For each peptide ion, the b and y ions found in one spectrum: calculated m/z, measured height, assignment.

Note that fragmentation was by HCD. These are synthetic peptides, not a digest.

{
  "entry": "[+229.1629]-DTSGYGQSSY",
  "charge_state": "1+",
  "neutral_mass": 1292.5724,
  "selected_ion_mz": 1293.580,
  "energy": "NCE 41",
  "msms": [[182.081, 7, "y1"], [269.113, 5, "y2"], [345.197, 100, "b1"], [446.245, 42, "b2"], [533.277, 65, "b3"], [590.298, 83, "b4"], [753.362, 30, "b5"], [810.383, 22, "b6"], [938.442, 9, "b7"]]
}

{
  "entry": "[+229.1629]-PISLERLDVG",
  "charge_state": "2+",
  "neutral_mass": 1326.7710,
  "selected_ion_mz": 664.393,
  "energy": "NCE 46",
  "msms": [[175.108, 7, "y2"], [280.164, 7, "y5^2"], [327.223, 7, "b1"], [440.307, 49, "b2"], [463.287, 10, "b6^2"], [527.339, 100, "b3"], [559.320, 31, "y5"], [577.343, 14, "b8^2"], [640.423, 42, "b4"], [688.362, 8, "y6"], [769.466, 43, "b5"], [801.446, 6, "y7"], [888.479, 17, "y8"], [1001.563, 8, "y9"]]
}

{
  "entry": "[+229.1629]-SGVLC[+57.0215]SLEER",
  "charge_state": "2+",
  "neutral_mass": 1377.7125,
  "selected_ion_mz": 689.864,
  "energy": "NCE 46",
  "msms": [[175.119, 94, "y1"], [304.162, 53, "y2"], [317.202, 19, "b1"], [374.224, 46, "b2"], [433.204, 5, "y3"], [473.292, 100, "b3"], [546.288, 6, "y4"], [586.376, 51, "b4"], [633.320, 6, "y5"], [746.407, 27, "b5"], [793.351, 5, "y6"], [833.439, 16, "b6"], [906.435, 5, "y7"], [946.523, 3, "b7"], [1062.525, 6, "y9"]]
}

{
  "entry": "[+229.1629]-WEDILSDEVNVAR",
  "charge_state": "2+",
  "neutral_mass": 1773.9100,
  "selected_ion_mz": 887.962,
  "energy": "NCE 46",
  "msms": [[175.119, 51, "y1"], [246.156, 11, "y2"], [345.224, 6, "y3"], [416.250, 18, "b1"], [459.267, 6, "y4"], [545.292, 15, "b2"], [558.336, 15, "y5"], [660.319, 100, "b3"], [687.378, 28, "y6"], [773.403, 38, "b4"], [802.405, 3, "y7"], [886.487, 12, "b5"], [889.437, 4, "y8"], [973.519, 3, "b6"], [1002.521, 3, "y9"], [1088.546, 17, "b7"], [1115.605, 8, "y10"], [1217.589, 6, "b8"], [1230.632, 2, "y11"]]
}

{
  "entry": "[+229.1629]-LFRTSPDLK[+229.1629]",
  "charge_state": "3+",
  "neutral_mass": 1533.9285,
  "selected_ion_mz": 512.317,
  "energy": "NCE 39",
  "msms": [[323.716, 20, "b3^2"], [343.254, 42, "b1"], [351.223, 14, "y4^2"], [374.239, 4, "b4^2"], [376.276, 61, "y1"], [417.755, 6, "b5^2"], [466.282, 2, "b6^2"], [489.360, 100, "y2"], [490.323, 21, "b2"], [523.795, 78, "b7^2"], [580.337, 4, "b8^2"], [596.848, 7, "y8^2"], [604.387, 43, "y3"], [646.424, 2, "b3"], [701.440, 42, "y4"], [747.471, 1, "b4"], [788.472, 11, "y5"], [834.503, 2, "b5"], [1046.583, 13, "b7"], [1159.667, 2, "b8"]]
}

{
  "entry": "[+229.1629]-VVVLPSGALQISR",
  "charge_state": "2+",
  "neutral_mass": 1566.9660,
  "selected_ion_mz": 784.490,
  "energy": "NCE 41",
  "msms": [[175.119, 31, "y1"], [262.151, 8, "y2"], [329.239, 100, "b1"], [375.235, 5, "y3"], [428.307, 94, "b2"], [503.294, 5, "y4"], [527.375, 72, "b3"], [616.378, 3, "y5"], [640.460, 45, "b4"], [687.415, 2, "y6"], [744.436, 5, "y7"], [824.544, 1, "b6"], [831.468, 4, "y8"], [881.566, 5, "b7"], [928.521, 44, "y9"], [952.603, 9, "b8"], [1041.605, 16, "y10"], [1065.687, 3, "b9"], [1140.674, 16, "y11"], [1239.742, 20, "y12"]]
}

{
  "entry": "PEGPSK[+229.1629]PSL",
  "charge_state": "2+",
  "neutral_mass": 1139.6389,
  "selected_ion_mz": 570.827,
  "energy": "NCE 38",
  "msms": [[132.102, 3, "y1"], [219.134, 14, "y2"], [227.103, 86, "b2"], [284.124, 48, "b3"], [316.187, 100, "y3"], [381.177, 2, "b4"], [413.237, 20, "b6^2"], [429.268, 16, "y6^2"], [457.779, 10, "y7^2"], [461.763, 4, "b7^2"], [468.209, 5, "b5"], [673.445, 23, "y4"], [760.477, 20, "y5"], [825.467, 27, "b6"], [857.529, 38, "y6"], [914.551, 91, "y7"], [1043.593, 26, "y8"]]
}

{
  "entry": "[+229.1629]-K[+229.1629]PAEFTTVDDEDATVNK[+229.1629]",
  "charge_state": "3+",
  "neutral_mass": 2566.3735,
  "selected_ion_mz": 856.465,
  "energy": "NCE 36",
  "msms": [[294.218, 13, "b1^2"], [376.276, 60, "y1"], [378.263, 7, "b3^2"], [442.784, 39, "b4^2"], [490.319, 90, "y2"], [516.318, 32, "b5^2"], [566.842, 45, "b6^2"], [587.428, 60, "b1"], [589.387, 43, "y3"], [617.366, 46, "b7^2"], [666.900, 11, "b8^2"], [690.435, 44, "y4"], [724.414, 100, "b9^2"], [761.472, 39, "y5"], [781.927, 32, "b10^2"], [846.448, 10, "b11^2"], [876.499, 30, "y6"], [884.561, 16, "b4"], [903.962, 25, "b12^2"], [939.480, 8, "b13^2"], [1005.541, 13, "y7"], [1031.629, 8, "b5"], [1120.568, 16, "y8"], [1132.677, 7, "b6"], [1235.595, 23, "y9"], [1334.664, 7, "y10"], [1447.820, 10, "b9"]]
}

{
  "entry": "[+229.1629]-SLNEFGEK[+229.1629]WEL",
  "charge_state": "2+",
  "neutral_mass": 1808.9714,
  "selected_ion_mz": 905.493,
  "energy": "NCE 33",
  "msms": [[317.202, 32, "b1"], [430.286, 28, "b2"], [544.329, 17, "b3"], [673.372, 37, "b4"], [682.385, 58, "b8^2"], [775.424, 42, "b9^2"], [804.482, 27, "y4"], [820.440, 21, "b5"], [839.946, 100, "b10^2"], [877.462, 14, "b6"], [933.524, 6, "y5"], [990.546, 25, "y6"], [1006.504, 21, "b7"], [1137.614, 19, "y7"], [1266.657, 8, "y8"], [1380.700, 15, "y9"], [1493.784, 8, "y10"]]
}